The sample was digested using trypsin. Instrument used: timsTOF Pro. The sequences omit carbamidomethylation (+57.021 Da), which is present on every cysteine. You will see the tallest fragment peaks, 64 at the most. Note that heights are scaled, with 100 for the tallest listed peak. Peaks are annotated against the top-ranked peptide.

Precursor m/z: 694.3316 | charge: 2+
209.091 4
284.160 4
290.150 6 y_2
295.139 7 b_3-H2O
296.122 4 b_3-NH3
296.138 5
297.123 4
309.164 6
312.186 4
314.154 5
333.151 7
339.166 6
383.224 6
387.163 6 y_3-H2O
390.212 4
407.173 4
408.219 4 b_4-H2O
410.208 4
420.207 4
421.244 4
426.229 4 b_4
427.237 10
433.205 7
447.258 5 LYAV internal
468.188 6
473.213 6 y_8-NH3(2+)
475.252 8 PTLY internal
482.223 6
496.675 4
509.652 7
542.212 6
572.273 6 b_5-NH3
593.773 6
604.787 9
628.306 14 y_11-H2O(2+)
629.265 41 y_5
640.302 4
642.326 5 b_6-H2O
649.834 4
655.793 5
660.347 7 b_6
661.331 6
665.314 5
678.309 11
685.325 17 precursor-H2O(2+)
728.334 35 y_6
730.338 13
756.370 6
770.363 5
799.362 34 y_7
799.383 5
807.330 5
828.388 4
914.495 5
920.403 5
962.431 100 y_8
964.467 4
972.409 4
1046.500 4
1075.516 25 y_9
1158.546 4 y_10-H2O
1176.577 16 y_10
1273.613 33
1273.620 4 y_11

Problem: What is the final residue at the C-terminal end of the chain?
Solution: Residue: arginine (R).

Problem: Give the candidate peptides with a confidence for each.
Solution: NPTLYAVSHDDR
Confidence in the match: 99%

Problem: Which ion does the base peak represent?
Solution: At m/z 962.431: y_8, corresponding to the last 8 residues (YAVSHDDR), charge 1+.

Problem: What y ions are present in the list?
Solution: y2, y5, y6, y7, y8, y9, y10 and y11.